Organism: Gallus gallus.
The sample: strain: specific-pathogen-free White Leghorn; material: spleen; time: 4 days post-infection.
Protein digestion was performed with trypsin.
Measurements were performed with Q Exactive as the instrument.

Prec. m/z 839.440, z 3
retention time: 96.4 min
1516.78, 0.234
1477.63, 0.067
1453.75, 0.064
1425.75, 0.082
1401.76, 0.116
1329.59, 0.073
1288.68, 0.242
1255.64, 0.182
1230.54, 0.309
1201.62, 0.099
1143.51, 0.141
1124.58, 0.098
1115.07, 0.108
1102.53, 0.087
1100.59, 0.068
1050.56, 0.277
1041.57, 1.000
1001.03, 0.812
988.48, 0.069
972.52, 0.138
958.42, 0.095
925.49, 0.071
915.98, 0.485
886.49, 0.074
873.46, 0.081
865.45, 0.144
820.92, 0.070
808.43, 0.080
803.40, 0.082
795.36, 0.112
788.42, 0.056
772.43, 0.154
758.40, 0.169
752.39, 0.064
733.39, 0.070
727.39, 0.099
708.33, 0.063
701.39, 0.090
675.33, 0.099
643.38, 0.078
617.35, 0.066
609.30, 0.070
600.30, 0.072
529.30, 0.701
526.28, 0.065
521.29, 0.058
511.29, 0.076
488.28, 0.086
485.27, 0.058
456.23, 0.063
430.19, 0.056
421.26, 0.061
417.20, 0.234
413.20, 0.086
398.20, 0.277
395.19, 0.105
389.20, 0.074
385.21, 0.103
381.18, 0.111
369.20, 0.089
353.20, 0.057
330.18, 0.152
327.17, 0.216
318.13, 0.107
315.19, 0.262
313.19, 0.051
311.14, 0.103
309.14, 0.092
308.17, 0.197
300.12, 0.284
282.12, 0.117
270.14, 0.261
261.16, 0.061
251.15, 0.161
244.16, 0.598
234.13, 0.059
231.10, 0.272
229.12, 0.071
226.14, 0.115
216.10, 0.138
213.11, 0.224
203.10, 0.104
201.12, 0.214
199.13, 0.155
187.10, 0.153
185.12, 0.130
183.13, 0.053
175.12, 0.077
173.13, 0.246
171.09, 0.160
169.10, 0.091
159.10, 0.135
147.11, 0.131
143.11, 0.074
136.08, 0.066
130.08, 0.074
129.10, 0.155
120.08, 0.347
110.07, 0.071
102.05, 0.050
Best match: VSTEVGITNVDLSTVDKDQSIAPK (99%)
Intensity explained: 36%; Cleavages seen: 16 of 23; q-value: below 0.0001; Neutral mass: 2515.298 Da; Order taken from the database: V1-T3, V15-D16, Q19-P23
Labelled peaks: {"immonium E": 102.05, "y1-H2O": 129.10, "y1": 147.11, "b2-H2O": 169.10, "b3-H2O": 270.14, "y6-H2O^2": 313.19, "int(STE)": 318.13, "a4": 389.20, "b4": 417.20, "int(TNVD)": 430.19, "y6": 643.38, "y13^2": 701.39, "y7": 758.40, "y15^2": 808.43, "y16^2": 865.45, "y8": 886.49, "y17^2": 915.98, "y18^2": 972.52, "y19^2": 1001.03, "y20-H2O^2": 1041.57, "y20^2": 1050.56, "y10": 1100.59, "y21^2": 1115.07, "y11": 1201.62, "y12": 1288.68, "y13": 1401.76, "y14": 1516.78}